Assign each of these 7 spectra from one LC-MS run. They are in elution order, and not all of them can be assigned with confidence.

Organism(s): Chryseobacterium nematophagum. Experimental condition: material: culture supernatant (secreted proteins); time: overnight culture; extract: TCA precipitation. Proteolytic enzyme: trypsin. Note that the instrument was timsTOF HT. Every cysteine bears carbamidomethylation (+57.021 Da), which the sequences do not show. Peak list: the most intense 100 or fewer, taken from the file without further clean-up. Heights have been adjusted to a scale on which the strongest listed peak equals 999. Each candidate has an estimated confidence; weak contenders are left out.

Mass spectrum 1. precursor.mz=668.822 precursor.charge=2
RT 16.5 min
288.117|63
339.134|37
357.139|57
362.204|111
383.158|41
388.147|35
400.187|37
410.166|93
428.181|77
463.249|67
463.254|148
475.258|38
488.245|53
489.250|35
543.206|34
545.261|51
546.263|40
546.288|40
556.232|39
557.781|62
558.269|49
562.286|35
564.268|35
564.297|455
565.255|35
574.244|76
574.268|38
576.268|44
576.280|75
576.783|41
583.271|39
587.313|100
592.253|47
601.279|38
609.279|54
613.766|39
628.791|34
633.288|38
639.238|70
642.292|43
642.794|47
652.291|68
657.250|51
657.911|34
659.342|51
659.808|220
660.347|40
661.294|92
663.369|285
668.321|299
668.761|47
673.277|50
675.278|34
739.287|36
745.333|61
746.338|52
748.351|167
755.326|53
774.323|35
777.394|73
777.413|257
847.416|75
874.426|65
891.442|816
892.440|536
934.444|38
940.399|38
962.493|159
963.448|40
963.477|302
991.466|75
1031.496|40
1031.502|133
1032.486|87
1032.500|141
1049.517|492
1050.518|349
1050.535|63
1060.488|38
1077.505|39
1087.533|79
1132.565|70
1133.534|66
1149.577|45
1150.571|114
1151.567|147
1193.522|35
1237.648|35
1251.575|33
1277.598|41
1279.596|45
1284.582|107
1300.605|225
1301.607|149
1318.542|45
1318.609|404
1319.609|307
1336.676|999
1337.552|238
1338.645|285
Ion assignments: b3 (288.117) | b4-H2O (357.139) | y3 (362.204) | b5-H2O (428.181) | y4 (463.249) | b6-NH3 (543.206) | y5-H2O (546.288) | y5 (564.297) | b7-NH3 (657.250) | precursor-H2O(2+) (659.808) | y6 (663.369) | b8-H2O (755.326) | y7 (777.413) | y8-NH3 (874.426) | y8 (891.442) | y8 M+1 (892.440) | y9 (962.493) | y10-H2O (1031.502) | y10-NH3 (1032.500) | y10 (1049.517) | y10 M+1 (1050.518) | y11-H2O (1132.565) | y11-NH3 (1133.534) | y11 (1150.571) | y11 M+1 (1151.567) | y12 (1279.596)
What it could be:
1) GETSANNVTTSQK | 0.99
Elemental formula: C52H89N17O24; Share of listed intensity explained: 42%; Protein match: Porin family protein (D1632_11945, A0A3M7LAN6); Taxon: Chryseobacterium nematophagum; Order taken from the database: S11-K13

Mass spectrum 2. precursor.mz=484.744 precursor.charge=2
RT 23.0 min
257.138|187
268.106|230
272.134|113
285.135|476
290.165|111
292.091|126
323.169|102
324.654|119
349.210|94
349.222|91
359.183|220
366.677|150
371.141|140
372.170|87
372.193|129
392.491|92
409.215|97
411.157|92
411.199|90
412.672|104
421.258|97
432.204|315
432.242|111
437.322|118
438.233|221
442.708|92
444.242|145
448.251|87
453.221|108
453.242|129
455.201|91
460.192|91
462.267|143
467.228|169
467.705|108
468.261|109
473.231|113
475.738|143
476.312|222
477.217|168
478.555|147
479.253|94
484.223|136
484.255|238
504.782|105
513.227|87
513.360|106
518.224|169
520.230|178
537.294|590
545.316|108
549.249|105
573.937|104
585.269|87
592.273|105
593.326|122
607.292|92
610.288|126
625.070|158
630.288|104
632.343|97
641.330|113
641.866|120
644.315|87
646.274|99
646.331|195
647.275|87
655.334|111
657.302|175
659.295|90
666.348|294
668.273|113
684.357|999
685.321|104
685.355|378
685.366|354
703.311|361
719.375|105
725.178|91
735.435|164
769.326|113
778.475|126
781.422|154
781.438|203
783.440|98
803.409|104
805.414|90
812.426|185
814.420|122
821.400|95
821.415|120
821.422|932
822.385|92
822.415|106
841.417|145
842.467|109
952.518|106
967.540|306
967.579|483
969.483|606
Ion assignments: a2 (257.138) | b2 (285.135) | y3 (349.210) | internal-HFS (372.170) | b3 (432.204) | y4-H2O (432.242) | precursor-H2O(2+) (475.738) | y5 (537.294) | y6-H2O (666.348) | y6 (684.357) | y6 M+1 (685.355) | y6 M+1 (685.366) | b6-H2O (703.311) | y7-H2O (803.409) | y7 (821.415) | b7 (822.385) | y7 M+1 (822.415)
What it could be:
1) FHFSTTTK | 0.99
Elemental formula: C45H65N11O13; Share of listed intensity explained: 28%; Order taken from the database: S4-T5

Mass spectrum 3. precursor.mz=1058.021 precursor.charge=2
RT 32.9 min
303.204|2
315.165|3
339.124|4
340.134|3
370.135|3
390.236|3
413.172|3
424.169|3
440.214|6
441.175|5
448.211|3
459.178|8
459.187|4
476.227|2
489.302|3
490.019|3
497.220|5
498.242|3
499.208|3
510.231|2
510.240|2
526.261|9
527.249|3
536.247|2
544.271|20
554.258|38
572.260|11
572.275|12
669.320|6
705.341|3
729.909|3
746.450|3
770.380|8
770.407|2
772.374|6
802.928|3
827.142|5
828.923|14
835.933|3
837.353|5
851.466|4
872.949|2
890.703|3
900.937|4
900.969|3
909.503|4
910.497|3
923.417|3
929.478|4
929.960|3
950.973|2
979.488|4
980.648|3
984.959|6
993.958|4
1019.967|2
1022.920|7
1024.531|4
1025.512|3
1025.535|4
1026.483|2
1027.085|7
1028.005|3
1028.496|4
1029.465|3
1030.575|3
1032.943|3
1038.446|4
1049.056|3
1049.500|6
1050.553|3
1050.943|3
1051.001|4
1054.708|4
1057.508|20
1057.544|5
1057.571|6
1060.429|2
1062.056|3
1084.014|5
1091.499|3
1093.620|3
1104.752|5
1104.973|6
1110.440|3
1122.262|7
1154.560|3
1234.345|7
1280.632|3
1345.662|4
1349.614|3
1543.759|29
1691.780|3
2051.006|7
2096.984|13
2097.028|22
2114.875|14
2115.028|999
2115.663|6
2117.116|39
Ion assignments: y3 (303.204) | y4 (390.236) | b6-H2O (441.175) | b6 (459.187) | y5 (489.302) | a7 (544.271) | b7-H2O (554.258) | b7 (572.275) | b8 (669.320) | y7 (746.450) | b9 (770.380) | y14(2+) (772.374) | y15(2+) (828.923) | y17(2+) (900.969) | y8 (909.503) | y18(2+) (929.478) | b20(2+) (984.959) | y9 (1024.531) | y9 M+1 (1025.535) | precursor-NH3(2+) (1049.500) | b12 (1091.499) | y12 (1345.662) | y14 (1543.759) | precursor (2115.028)
What it could be:
1) AGEGGSIPTSYADYKEVSGVK | 0.60

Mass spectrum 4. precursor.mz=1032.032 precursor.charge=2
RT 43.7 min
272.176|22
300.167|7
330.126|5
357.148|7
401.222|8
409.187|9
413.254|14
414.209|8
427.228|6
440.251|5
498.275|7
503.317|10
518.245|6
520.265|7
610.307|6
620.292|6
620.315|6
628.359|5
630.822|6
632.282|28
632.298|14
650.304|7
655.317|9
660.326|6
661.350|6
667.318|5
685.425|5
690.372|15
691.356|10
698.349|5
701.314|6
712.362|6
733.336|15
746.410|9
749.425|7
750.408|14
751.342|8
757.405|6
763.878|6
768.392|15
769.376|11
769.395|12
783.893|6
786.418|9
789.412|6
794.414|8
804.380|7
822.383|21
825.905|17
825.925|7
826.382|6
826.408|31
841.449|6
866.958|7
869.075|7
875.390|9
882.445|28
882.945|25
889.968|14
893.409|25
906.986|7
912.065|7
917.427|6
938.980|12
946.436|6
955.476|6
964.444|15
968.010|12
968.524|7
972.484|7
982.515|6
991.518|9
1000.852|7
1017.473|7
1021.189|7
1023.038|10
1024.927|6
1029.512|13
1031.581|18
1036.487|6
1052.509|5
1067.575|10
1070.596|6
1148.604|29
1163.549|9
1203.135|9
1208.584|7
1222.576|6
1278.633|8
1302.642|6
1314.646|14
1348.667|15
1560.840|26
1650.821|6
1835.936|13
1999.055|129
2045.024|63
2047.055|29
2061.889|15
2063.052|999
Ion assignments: a2 (272.176) | b2 (300.167) | b3 (413.254) | y4 (503.317) | y12-NH3(2+) (630.822) | y6-CH4SO (685.425) | b6-NH3 (698.349) | y6 (749.425) | b7-H2O (768.392) | b7-NH3 (769.376) | b7-H2O M+1 (769.395) | b7 (786.418) | y16(2+) (825.905) | y16(2+) M+1 (826.408) | y17(2+) (882.445) | y17(2+) M+1 (882.945) | y18-CH4SO(2+) (906.986) | y18(2+) (938.980) | b9 (972.484) | precursor-H2O(2+) (1023.038) | b10 (1029.512) | y11 (1148.604) | b13 (1314.646) | y13 (1348.667) | y16 (1650.821) | precursor (2063.052)
What it could be:
1) WLITNSAEGGGLDM[Oxidation]VIDKK | 0.90
Elemental formula: C90H147N23O30S; Share of listed intensity explained: 61%; Order taken from the database: T4-S6, G11-D13, M14-V15, I16-K19

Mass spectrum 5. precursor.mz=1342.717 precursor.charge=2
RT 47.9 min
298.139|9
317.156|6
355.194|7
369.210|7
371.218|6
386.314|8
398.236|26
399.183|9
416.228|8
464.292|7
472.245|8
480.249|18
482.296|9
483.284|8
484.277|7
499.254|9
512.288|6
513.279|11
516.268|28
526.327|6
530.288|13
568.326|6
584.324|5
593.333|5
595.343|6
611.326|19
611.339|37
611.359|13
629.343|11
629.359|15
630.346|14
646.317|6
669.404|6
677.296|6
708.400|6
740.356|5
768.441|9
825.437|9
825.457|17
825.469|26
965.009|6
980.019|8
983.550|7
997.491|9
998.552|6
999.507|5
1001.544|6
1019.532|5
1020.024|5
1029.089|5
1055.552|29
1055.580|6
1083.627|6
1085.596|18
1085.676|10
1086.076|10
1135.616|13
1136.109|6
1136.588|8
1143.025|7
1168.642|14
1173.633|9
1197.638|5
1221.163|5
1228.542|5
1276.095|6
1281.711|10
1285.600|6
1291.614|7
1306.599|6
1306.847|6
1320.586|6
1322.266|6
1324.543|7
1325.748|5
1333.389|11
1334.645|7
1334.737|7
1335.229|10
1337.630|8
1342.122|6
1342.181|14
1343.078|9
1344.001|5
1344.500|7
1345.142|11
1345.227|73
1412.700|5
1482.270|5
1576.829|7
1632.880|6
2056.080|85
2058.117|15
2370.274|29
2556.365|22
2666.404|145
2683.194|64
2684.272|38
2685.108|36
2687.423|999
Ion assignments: b3-H2O (298.139) | y4 (398.236) | b5 (516.268) | y5 (526.327) | b6-H2O (611.339) | b6 (629.343) | b7-H2O (708.400) | y8 (768.441) | y9 (825.457) | y19(2+) (980.019) | b10 (983.550) | y20-H2O(2+) (1019.532) | y11 (1055.552) | y22(2+) (1135.616) | y22(2+) M+1 (1136.109) | y12 (1168.642) | y13 (1281.711) | y20 (2056.080)
What it could be:
1) ESVVTLPSGLQYEIITEGNGAKPGPK | 0.90
Elemental formula: C119H194N30O40; Share of listed intensity explained: 14%; Protein match: Peptidyl-prolyl cis-trans isomerase (D1631_15770, A0A3M7TJ13); Taxon: Chryseobacterium nematophagum; Order taken from the database: E1-V4, S8-L10, Q11-E13, T16-E17, N19-A21, P23-K26

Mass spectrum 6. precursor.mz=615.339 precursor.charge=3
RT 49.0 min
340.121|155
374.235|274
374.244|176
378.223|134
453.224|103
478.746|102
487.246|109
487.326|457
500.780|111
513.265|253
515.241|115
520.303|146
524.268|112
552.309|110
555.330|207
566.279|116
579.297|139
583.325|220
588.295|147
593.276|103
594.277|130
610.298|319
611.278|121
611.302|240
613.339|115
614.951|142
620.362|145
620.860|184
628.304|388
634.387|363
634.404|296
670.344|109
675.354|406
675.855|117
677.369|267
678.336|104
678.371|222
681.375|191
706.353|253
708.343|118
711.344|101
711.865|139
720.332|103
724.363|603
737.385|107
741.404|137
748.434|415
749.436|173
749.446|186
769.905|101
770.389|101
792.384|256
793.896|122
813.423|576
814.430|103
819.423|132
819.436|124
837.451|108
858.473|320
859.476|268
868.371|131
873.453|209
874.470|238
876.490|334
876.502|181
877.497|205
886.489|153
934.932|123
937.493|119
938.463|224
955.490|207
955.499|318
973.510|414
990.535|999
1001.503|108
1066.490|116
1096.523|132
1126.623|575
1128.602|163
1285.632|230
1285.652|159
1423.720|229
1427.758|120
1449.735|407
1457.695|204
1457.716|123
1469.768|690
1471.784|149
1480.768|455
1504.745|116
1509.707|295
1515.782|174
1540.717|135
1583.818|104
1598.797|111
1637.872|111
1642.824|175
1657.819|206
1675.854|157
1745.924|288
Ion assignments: y3 (374.244) | y4 (487.326) | y9(2+) (552.309) | b6-H2O (610.298) | b6-NH3 (611.278) | b6-H2O M+1 (611.302) | b6 (628.304) | y5 (634.387) | b7-NH3 (724.363) | y6 (748.434) | y6 M+1 (749.436) | b8-NH3 (837.451) | y7 (876.490) | y7 M+1 (877.497) | y8-NH3 (973.510) | y8 (990.535) | y12-NH3 (1427.758)
What it could be:
1) GTLQNNLINQNFINLK | 0.99
Elemental formula: C81H134N24O25; Share of listed intensity explained: 26%; Protein match: Aromatic hydrocarbon degradation protein (D1632_07930, A0A3M7LC37); Taxon: Chryseobacterium nematophagum; Order taken from the database: G1-N6, N14-K16

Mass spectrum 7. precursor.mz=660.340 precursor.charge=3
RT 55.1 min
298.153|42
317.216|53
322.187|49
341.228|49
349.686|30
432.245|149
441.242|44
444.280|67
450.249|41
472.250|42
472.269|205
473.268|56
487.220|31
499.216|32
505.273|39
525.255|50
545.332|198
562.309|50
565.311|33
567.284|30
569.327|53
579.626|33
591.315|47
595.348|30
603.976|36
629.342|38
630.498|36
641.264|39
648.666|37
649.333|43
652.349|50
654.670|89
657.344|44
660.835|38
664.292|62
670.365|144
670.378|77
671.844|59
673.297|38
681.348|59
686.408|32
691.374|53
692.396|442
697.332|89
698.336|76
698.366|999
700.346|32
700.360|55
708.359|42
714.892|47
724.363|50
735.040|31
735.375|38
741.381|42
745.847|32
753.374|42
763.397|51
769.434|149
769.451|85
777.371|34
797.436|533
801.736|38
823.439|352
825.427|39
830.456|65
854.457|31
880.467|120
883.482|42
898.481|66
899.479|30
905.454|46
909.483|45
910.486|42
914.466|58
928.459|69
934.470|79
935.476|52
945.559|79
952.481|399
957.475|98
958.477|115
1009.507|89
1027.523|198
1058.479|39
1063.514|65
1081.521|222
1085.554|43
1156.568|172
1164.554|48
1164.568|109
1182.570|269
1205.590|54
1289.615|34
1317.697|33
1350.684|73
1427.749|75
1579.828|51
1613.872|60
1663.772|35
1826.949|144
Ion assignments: y3 (317.216) | b3 (341.228) | b6(2+) (349.686) | y4 (432.245) | b4 (472.269) | b4 M+1 (473.268) | y5 (545.332) | b5 (569.327) | a6 (670.365) | y6 (692.396) | y12-NH3(2+) (697.332) | b6 (698.366) | a7 (769.434) | b7 (797.436) | y7 (823.439) | b8-H2O (880.467) | b8 (898.481) | b8 M+1 (899.479) | y8-H2O (934.470) | y8-H2O M+1 (935.476) | y8 (952.481) | b9-H2O (1009.507) | b9 (1027.523) | y9-H2O (1063.514) | y9 (1081.521) | b10 (1156.568) | y10-H2O (1164.554) | y10 (1182.570)
What it could be:
1) RLAMPEVTEEMFLDGLK | 0.99
Elemental formula: C87H143N21O27S2; Share of listed intensity explained: 59%; Order taken from the database: R1-A3, G15-K17